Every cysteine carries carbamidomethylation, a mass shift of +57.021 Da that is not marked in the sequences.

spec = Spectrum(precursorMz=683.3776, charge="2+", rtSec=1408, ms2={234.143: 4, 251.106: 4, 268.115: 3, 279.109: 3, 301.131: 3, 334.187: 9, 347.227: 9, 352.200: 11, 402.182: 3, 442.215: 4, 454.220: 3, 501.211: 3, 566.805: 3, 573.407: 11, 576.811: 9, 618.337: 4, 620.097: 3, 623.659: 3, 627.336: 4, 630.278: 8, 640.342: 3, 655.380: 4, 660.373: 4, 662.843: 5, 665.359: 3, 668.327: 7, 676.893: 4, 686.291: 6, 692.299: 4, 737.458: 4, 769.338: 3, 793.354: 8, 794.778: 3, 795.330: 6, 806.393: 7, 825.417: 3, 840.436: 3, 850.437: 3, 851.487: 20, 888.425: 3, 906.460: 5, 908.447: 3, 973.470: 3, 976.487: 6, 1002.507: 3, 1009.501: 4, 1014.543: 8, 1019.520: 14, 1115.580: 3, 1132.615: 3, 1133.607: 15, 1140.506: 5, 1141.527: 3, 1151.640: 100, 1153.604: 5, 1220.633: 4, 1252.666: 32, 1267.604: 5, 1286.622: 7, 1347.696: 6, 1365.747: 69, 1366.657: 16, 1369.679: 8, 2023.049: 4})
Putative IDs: {"ITHYN[+0.9840]YLILSK": "very strong, 99%"}
Modified residues: deamidation on N5; Elemental formula: C65H100N14O18; Explained intensity: 43%; Cleavages seen: 7 of 10; Protein match: Complement C5 (C5, P01031); Taxon: Homo sapiens; Neutral mass: 1364.741 Da
Peak annotations: 234.14 = y2, 334.19 = b3-18, 347.23 = y3, 352.20 = b3, 566.81 = b9^2, 573.41 = y5, 630.28 = b5, 793.35 = b6, 851.49 = y7, 888.43 = b7-18, 1002.51 = b8-17, 1014.54 = y8, 1019.52 = b8, 1115.58 = b9-17, 1132.62 = b9, 1133.61 = y9-18, 1252.67 = y10, 1365.75 = prec

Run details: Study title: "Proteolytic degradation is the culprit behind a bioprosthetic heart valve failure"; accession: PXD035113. The sample comes from Homo sapiens. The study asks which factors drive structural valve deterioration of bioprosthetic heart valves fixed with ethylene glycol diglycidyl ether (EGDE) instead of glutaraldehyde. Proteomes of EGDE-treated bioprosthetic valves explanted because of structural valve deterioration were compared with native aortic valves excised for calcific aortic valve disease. Protein cleavage by trypsin. Spectra were acquired on maXis.